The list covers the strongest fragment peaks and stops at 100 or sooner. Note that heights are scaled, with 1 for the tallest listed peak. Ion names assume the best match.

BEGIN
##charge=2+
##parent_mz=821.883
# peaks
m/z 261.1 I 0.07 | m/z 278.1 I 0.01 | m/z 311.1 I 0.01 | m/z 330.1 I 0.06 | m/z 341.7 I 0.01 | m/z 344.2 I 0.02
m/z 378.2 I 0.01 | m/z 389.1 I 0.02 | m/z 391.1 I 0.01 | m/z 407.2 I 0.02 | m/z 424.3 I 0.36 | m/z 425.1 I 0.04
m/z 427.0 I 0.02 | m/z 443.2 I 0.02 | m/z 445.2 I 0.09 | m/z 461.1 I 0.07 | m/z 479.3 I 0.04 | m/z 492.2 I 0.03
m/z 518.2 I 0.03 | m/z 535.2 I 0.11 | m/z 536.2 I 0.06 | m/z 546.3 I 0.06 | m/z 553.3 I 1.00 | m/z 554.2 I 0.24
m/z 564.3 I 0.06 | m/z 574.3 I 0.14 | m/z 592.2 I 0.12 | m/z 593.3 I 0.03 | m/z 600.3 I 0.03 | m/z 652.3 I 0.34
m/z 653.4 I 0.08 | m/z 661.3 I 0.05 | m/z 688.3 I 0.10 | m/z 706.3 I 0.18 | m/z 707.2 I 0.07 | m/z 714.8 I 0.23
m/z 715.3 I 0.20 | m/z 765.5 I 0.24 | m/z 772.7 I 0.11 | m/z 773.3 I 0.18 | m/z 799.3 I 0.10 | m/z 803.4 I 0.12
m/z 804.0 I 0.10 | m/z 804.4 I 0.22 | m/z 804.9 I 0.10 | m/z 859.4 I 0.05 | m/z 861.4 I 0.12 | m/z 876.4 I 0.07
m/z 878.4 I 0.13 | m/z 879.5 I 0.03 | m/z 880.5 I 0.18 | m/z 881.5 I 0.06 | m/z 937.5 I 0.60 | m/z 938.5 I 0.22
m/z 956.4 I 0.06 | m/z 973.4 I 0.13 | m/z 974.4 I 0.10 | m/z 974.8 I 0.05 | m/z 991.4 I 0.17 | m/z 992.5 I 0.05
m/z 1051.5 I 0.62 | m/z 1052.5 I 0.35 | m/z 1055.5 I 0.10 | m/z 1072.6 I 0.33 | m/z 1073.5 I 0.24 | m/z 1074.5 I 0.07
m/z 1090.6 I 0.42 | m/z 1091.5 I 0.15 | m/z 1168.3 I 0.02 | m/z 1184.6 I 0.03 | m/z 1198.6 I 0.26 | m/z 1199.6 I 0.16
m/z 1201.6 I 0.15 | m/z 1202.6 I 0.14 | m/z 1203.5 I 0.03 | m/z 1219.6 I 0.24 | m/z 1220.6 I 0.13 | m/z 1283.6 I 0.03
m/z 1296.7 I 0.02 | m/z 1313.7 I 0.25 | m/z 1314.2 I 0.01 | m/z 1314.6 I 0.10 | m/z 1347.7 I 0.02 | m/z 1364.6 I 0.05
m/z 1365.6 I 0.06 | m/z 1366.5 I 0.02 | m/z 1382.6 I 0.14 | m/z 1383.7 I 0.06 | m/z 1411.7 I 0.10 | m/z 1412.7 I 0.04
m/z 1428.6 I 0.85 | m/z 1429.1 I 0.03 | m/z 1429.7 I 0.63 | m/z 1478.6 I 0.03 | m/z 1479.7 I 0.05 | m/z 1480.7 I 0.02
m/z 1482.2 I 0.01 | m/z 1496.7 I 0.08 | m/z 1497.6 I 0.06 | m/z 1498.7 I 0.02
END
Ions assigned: {"261.1": "y2+ +NK", "424.3": "y3+ +Y", "553.3": "y4+ +E", "652.3": "y5+ +V", "765.5": "y6+ +L", "880.5": "y7+ +D", "937.5": "y8+ +G", "1051.5": "y9+ +N", "1198.6": "y10+ +F", "1313.7": "y11+ +D", "1428.6": "y12+ +D", "714.8": "y12++", "330.1": "b3+ +TID", "445.2": "b4+ +D", "592.2": "b5+ +F", "706.3": "b6+ +N", "878.4": "b8+ +GD", "991.4": "b9+ +L", "1090.6": "b10+ +V", "1219.6": "b11+ +E", "1382.6": "b12+ +Y", "1496.7": "b13+ +N", "535.2": "y4-H2O+", "1411.7": "y12-NH3+", "574.3": "b5-H2O+", "688.3": "b6-H2O+", "861.4": "b8-NH3+", "973.4": "b9-H2O+", "1072.6": "b10-H2O+", "1201.6": "b11-H2O+", "1364.6": "b12-H2O+", "1365.6": "b12-NH3+", "1478.6": "b13-H2O+", "1479.7": "b13-NH3+", "564.3": "a5+", "425.1": "y3+ isotope", "554.2": "y4+ isotope", "593.3": "b5+ isotope", "653.4": "y5+ isotope", "707.2": "b6+ isotope", "879.5": "b8+ isotope", "881.5": "y7+ isotope", "938.5": "y8+ isotope", "992.5": "b9+ isotope", "1052.5": "y9+ isotope", "1091.5": "b10+ isotope", "1199.6": "y10+ isotope", "1220.6": "b11+ isotope", "1366.5": "b12-NH3+ isotope", "1383.7": "b12+ isotope", "1412.7": "y12-NH3+ isotope", "1480.7": "b13-NH3+ isotope", "1497.6": "b13+ isotope"}
Candidate: TIDDFNGDLVEYNK [99%]
Elemental formula: C72H107N17O27
Explained intensity: 74%
Bonds covered: 12 of 13
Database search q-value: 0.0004
Neutral mass: 1641.751 Da

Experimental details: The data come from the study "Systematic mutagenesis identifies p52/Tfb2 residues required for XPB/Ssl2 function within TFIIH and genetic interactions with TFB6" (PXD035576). The sample material stems from Saccharomyces cerevisiae. The sample: material: Rad3-protein A immunoprecipitate (TFIIH) from whole-cell extract; medium: CSM minus leucine; extract: IgG pull-down, TEV elution, trypsin digest. Peptides were produced with trypsin as the protease. Data acquired on Orbitrap Eclipse. Fragments were measured at unit resolution, so match them within 0.5 m/z.